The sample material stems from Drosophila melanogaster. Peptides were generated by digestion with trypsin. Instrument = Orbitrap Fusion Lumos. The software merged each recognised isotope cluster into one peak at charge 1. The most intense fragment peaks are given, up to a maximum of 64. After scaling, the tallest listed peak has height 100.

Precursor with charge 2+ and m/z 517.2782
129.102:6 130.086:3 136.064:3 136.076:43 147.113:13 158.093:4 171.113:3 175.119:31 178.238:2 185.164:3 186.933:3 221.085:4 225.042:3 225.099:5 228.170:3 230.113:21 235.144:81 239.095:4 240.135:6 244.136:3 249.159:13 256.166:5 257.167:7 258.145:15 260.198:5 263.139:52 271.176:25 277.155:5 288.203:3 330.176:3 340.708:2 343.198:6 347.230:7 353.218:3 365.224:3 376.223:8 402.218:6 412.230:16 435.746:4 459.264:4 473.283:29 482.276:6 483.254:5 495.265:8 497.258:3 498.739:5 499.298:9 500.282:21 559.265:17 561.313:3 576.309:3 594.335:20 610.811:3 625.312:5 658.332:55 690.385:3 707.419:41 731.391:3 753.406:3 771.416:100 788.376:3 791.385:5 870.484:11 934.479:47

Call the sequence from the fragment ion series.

Precursor m/z 517.2782 at 2+ works out to 1032.542 Da neutral mass.

Start at 19.018 (water plus a proton) and follow the y series from the C-terminus:
y1 147.113: +128.095 = K
y3 412.230: +265.117 = maybe H + Q; order not shown
y4 559.265: +147.035 = M(+15.99)
y5 658.332: +99.067 = V
y6 771.416: +113.084 = L/I
y7 934.479: +163.063 = Y
MH+ exceeds the last y ion by 99.07, corresponding to V

b-ion ladder, read starting at the N-terminus, from a single proton (1.007):
b2 263.139: +262.132 = maybe V + Y; order not shown
b3 376.223: +113.084 = L/I

That gives VYLVM(+15.99)[265.117]K; these steps do not settle the rest. Each L may be isoleucine.

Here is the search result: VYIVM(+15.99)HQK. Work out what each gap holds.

- HQ: calculated 265.117, observed 265.117
Its calculated mass is 1032.543 Da, and the precursor gives 1032.542.

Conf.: very high, 99%
Matched peaks: 147.113: y1, 412.230: y3, 559.265: y4, 658.332: y5, 771.416: y6, 934.479: y7, 263.139: b2, 376.223: b3, 129.102: y1-18, 130.086: y1-17, 258.145: y2-17, 495.265: y4-64, 594.335: y5-64, 707.419: y6-64, 870.484: y7-64, 235.144: a2, 249.159: internal-YI-28, 277.155: internal-YI, 136.076: imm(Y)